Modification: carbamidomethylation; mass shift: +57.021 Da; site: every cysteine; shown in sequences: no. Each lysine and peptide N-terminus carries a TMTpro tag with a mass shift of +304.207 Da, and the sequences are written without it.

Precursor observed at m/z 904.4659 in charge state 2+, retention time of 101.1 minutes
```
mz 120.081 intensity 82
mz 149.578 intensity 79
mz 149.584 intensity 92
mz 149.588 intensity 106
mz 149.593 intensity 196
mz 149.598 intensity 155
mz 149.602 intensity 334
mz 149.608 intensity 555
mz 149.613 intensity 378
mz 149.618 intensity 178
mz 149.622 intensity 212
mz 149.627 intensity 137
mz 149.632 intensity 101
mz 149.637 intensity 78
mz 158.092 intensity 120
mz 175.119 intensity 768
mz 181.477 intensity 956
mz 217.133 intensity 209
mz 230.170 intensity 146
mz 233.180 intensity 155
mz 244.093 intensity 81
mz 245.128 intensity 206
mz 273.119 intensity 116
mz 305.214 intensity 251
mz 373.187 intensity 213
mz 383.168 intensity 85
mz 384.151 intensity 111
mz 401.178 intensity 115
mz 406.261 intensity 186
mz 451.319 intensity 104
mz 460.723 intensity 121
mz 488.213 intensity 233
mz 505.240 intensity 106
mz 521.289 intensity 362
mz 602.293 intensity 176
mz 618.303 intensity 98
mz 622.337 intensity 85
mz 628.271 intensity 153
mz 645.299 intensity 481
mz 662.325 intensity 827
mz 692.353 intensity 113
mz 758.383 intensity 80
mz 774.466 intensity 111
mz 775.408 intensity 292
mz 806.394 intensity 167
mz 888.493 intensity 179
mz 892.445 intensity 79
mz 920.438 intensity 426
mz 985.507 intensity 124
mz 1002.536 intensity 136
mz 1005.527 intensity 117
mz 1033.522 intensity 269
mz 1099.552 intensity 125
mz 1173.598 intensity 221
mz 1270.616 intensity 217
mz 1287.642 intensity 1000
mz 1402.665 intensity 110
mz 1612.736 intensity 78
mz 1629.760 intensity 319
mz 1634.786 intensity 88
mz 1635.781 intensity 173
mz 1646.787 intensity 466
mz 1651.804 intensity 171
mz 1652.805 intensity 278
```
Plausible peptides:
1) TDNGNNLLPFQDR | almost certain, 99%
Elemental formula: C71[13C]7H123N21[15N]2O26
Calculated monoisotopic mass: 1806.9185 Da
Intensity explained: 55%
Backbone bonds with an ion: 9 of 12
Measured neutral mass: 1806.917 Da
Order taken from the database: P9-D12
Peak labels:
120.081  imm(F)
158.092  y_1-NH3
175.119  y_1
217.133  int PF-CO
244.093  int QD
245.128  int PF
273.119  y_2-NH3
305.214  cleaved tag
373.187  int PFQ
401.178  y_3-NH3
406.261  b_1
488.213  int PFQD
521.289  b_2
618.303  b_3-NH3
645.299  y_5-NH3
662.325  y_5
692.353  b_4
758.383  y_6-NH3
775.408  y_6
806.394  b_5
888.493  y_7
892.445  a_6
920.438  b_6
985.507  y_8-NH3
1002.536  y_8
1005.527  a_7
1033.522  b_7
1099.552  y_9-NH3
1173.598  y_10
1270.616  y_11-NH3
1287.642  y_11
1402.665  y_12

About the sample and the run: Organisms in this study: Homo sapiens and Mus musculus. Recorded for this sample: run type: fraction series; material: hippocampus; tmt channels: wild type and Crbn knockout mice (4 each); fraction: 4. The digestion used trypsin. Peptides were fragmented with HCD and the spectra were recorded on Orbitrap Eclipse.